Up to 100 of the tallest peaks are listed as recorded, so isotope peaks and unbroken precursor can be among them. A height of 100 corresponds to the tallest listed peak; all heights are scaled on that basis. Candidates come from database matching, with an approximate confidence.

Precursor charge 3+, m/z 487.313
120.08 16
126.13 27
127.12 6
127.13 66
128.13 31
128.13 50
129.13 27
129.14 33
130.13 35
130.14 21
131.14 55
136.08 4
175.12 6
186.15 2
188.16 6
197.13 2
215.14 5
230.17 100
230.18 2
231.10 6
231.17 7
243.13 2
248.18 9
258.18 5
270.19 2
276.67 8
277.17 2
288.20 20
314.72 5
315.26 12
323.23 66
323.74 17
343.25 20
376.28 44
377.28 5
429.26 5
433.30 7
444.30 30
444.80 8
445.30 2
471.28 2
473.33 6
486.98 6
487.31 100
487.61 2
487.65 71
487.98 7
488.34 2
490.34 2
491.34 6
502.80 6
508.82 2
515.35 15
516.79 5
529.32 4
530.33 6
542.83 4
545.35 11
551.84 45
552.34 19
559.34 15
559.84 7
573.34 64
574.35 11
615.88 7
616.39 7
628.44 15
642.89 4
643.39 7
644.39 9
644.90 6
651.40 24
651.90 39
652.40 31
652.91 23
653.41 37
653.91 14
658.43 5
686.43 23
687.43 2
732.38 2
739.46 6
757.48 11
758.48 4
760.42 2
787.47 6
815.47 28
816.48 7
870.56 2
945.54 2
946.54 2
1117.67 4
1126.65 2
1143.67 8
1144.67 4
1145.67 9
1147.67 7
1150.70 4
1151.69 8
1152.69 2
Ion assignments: 376.28 = y1, 323.23 = y3++, 508.82 = y6++, 1117.67 = y7, 559.34 = y7++, 343.25 = b1, 444.30 = b2, 573.34 = b3, 686.43 = b4, 815.47 = b5, 542.83 = b7++, 515.35 = y2-NH3, 258.18 = y2-NH3++, 628.44 = y3-NH3, 314.72 = y3-NH3++, 757.48 = y4-NH3, 870.56 = y5-NH3, 315.26 = a1, 545.35 = a3, 658.43 = a4, 787.47 = a5, 487.31 = prec+++, 215.14 = EI-CO internal, 231.10 = TE internal, 243.13 = EI internal, 270.19 = LR internal, 230.17 = whole tag, 126.13 = reporter, 127.12 = reporter, 127.13 = reporter, 128.13 = reporter, 128.13 = reporter, 129.13 = reporter, 129.14 = reporter, 130.13 = reporter, 130.14 = reporter, 131.14 = reporter, 231.17 = whole tag isotope, 323.74 = y3++ isotope, 377.28 = y1 isotope, 445.30 = b2 isotope, 487.65 = prec+++ isotope, 487.98 = prec+++ 2nd isotope, 559.84 = y7++ isotope, 574.35 = b3 isotope, 687.43 = b4 isotope, 758.48 = y4-NH3 isotope, 816.48 = b5 isotope
What it could be:
1. [TMT6plex]-ITEIELRK[TMT6plex] [high, 99%]
Bonds covered: 6 of 7
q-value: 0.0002
Protein: Cleavage and polyadenylation specificity factor subunit 2 (CPSF2, Q9P2I0)
Taxon: Homo sapiens
Observed mass: 1458.917 Da
Residues the ladder does not order: L6-R7

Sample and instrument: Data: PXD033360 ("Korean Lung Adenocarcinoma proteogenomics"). The sample material stems from Homo sapiens. Conditions of this sample: material: lung tissue; clinical group: never-smoker lung adenocarcinoma without EGFR or ALK alteration; extract: tryptic peptides, high-pH reversed-phase fraction, global proteome; fraction: 9. Proteins were cut into peptides with trypsin. Peptides were fragmented with HCD and the spectra were recorded on Q Exactive.